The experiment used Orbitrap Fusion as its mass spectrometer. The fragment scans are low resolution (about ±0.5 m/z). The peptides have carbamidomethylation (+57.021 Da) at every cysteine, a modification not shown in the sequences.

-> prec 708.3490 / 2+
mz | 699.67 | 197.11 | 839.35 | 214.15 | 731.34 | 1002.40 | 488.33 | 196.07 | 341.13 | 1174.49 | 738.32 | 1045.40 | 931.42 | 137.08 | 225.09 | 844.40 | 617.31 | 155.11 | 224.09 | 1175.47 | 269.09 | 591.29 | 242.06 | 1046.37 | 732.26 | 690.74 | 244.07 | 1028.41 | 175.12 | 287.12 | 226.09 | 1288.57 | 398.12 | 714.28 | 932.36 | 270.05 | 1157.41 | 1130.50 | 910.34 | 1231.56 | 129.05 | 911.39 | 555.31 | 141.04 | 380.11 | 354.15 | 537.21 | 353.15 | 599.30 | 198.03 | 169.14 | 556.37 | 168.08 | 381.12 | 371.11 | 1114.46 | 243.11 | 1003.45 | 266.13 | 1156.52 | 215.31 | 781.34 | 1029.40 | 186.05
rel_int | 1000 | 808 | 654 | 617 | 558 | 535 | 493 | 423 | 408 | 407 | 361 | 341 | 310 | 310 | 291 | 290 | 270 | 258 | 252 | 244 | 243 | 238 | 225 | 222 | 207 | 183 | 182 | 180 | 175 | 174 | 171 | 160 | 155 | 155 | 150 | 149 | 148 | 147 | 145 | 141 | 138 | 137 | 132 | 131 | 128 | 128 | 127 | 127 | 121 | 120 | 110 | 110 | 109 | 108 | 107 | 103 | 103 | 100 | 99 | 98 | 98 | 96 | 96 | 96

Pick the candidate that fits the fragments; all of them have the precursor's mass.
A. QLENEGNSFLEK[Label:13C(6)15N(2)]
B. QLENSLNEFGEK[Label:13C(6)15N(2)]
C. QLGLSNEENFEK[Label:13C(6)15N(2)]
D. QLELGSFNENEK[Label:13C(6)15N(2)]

Choice B, QLENSLNEFGEK[Label:13C(6)15N(2)].

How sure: 0.99
Fragment assignments: 155.11 [y1] | 341.13 [y3] | 488.33 [y4] | 617.31 [y5] | 731.34 [y6] | 844.40 [y7] | 931.42 [y8] | 1045.40 [y9] | 1174.49 [y10] | 242.06 [b2] | 371.11 [b3] | 137.08 [y1-H2O] | 266.13 [y2-H2O] | 599.30 [y5-H2O] | 714.28 [y6-NH3] | 1028.41 [y9-NH3] | 1156.52 [y10-H2O] | 224.09 [b2-H2O] | 225.09 [b2-NH3] | 353.15 [b3-H2O] | 354.15 [b3-NH3] | 555.31 [b5-NH3] | 781.34 [b7-H2O] | 910.34 [b8-H2O] | 1114.46 [b10-H2O] | 214.15 [a2] | 699.67 [parent-H2O++] | 732.26 [y6 M+1] | 932.36 [y8 M+1] | 1029.40 [y9-NH3 M+1] | 1046.37 [y9 M+1] | 1175.47 [y10 M+1]